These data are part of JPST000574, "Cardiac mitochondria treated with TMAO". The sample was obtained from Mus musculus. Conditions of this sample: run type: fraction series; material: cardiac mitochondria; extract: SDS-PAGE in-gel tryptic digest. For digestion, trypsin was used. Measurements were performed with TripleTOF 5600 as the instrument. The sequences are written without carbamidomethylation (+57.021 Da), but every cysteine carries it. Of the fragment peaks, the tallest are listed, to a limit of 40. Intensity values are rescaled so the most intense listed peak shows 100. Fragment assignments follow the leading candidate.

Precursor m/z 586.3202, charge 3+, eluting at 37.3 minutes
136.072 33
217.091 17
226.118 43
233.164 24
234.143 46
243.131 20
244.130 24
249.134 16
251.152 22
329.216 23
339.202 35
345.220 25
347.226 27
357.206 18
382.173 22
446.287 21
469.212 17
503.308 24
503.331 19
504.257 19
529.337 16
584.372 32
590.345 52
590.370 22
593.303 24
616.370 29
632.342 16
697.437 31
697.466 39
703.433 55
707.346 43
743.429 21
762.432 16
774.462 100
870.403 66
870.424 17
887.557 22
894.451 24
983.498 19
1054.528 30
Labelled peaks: 226.12 -> int SGV-H2O, 234.14 -> y2, 244.13 -> int SGV, 329.22 -> y3-H2O, 347.23 -> y3, 590.35 -> y6, 593.30 -> b6, 703.43 -> y7, 707.35 -> b7, 774.46 -> y8, 870.40 -> b8, 887.56 -> y9, 983.50 -> b9, 1054.53 -> b10
Rank 1: VAGHDINYLALSGVLSK [99%]
Chemical formula: C79H129N21O24
Theoretical neutral mass: 1755.9519 Da
Error: -7.5 ppm
Matched intensity: 49%
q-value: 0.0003
Protein: Alpha-methylacyl-CoA racemase (Amacr, O09174)
Location: 118-134
Taxon: Mus musculus
Observed mass: 1755.939 Da
Order taken from the database: V1-I6, S12-V14, S16-K17